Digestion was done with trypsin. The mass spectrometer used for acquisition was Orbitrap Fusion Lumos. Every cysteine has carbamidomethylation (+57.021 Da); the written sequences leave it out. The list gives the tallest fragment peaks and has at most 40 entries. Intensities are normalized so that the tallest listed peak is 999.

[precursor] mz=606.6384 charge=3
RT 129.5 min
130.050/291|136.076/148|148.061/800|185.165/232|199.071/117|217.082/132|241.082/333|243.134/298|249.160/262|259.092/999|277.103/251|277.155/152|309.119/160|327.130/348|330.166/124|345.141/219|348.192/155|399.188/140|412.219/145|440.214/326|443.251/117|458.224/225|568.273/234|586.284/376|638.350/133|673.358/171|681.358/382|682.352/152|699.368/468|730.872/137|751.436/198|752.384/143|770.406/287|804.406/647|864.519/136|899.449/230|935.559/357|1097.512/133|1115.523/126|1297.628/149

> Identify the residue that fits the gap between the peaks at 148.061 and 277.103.
With a residue mass of 129.043, glutamate (E) matches the gap of 129.042.

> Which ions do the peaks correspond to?
y1 148.061
y2 277.103
b2 217.082
b3 345.141
b4 458.224
b5 586.284
b6 699.368
b7 770.406
b8 899.449
b10 1115.523
y1-H2O 130.050
y2-H2O 259.092
b2-H2O 199.071
b3-H2O 327.130
b4-H2O 440.214
b5-H2O 568.273
b6-H2O 681.358
b10-H2O 1097.512
b12-H2O 1297.628
EL internal 243.134
SEL internal 330.166
ELSL internal 443.251

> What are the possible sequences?
ESQIQLAESELSLLEE, probability 0.99

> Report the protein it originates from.
Structural maintenance of chromosomes protein 4 (SMC4, Q12267), residues 569 to 584.